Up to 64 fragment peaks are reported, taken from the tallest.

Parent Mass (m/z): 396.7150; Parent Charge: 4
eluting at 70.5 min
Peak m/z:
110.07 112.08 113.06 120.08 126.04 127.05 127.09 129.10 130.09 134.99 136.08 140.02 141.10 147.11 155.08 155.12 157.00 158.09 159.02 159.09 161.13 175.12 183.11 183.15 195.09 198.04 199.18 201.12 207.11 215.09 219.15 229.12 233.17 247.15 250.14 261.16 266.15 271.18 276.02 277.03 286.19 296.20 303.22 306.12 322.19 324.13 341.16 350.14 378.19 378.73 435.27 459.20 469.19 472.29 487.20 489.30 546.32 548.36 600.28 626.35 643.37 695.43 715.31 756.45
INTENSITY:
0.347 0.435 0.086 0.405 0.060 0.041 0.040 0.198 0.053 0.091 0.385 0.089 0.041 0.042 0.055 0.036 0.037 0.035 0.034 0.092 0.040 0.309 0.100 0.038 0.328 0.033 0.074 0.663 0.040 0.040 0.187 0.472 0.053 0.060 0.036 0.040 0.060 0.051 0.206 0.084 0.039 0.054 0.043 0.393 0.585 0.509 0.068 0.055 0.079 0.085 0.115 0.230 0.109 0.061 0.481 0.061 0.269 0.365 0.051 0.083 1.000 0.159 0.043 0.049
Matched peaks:
y1 +R: 175.12
y2 +K: 303.22
y3 +W: 489.30
y4 +G: 546.32
y5 +P: 643.37
y5++: 322.19
y6 +L: 756.45
y6++: 378.73
y7++ +L: 435.27
b2 +HG: 195.09
b3 +E: 324.13
b4 +Y: 487.20
b5 +L: 600.28
b6 +D: 715.31
y1-NH3: 158.09
y2-NH3: 286.19
y5-NH3: 626.35
b3-H2O: 306.12
b4-H2O: 469.19
a4: 459.20
int(PG-CO): 127.09
int(PG): 155.08
int(LD-CO): 201.12
int(LD): 229.12
int(PGW): 341.16
int(GEY): 350.14
H immonium: 110.07
Y immonium: 136.08
W immonium: 159.09
Hits:
#1 HGEYLDLLPGWKR (confidence 0.99)
Molecular formula: C74H110N20O19
Mass error: +3.3 ppm
Bonds covered: 11 of 12
From protein: Hydroxylamine oxidoreductase (hao, Q1PX48)
Protein positions: 495-507
Neutral mass: 1582.831 Da
Order taken from the database: H1-G2

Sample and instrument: Species listed for the study: Candidatus Kuenenia stuttgartensis and Candidatus Brocadia sapporoensis. Experimental condition: material: enrichment culture biomass. Digestion enzyme: trypsin. Acquisition details: instrument Q Exactive, fragmentation HCD.